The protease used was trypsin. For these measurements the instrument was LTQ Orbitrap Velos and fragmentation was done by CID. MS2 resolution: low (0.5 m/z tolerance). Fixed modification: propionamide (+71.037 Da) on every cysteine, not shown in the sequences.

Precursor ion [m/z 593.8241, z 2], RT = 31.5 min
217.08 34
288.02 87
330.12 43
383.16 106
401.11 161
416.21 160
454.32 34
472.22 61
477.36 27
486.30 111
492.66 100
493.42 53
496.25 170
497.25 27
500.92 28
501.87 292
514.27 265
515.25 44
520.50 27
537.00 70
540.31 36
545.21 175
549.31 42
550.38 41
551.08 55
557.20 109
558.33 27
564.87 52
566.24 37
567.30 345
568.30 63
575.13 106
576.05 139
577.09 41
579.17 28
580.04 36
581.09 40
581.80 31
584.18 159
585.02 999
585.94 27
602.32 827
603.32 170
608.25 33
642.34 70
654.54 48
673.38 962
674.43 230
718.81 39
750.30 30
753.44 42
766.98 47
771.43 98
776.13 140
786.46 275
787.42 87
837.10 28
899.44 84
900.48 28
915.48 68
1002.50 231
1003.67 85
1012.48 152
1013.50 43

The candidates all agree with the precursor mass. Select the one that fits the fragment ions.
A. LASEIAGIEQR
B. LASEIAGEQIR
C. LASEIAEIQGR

B, that is, LASEIAGEQIR. Match counts for b and y ions: 13 for A, 17 for B and 11 for C.

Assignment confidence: 99%
Peak assignments: {"585.02": "prec-H2O 2+", "673.38": "y6", "602.32": "y5", "567.30": "b6-H2O", "501.87": "y9 2+", "786.46": "y7", "514.27": "b5", "1002.50": "y9", "674.43": "y6 13C", "545.21": "y4", "496.25": "b5-H2O", "603.32": "y5 13C", "401.11": "b4", "416.21": "y3", "1012.48": "b10", "486.30": "a5", "383.16": "b4-H2O", "771.43": "b8", "787.42": "y7 13C", "1003.67": "y9 13C", "899.44": "b9", "642.34": "b7", "915.48": "y8", "568.30": "b6-H2O 13C", "515.25": "b5 13C", "1013.50": "b10 13C", "753.44": "b8-H2O", "900.48": "b9 13C", "497.25": "b5-H2O 13C"}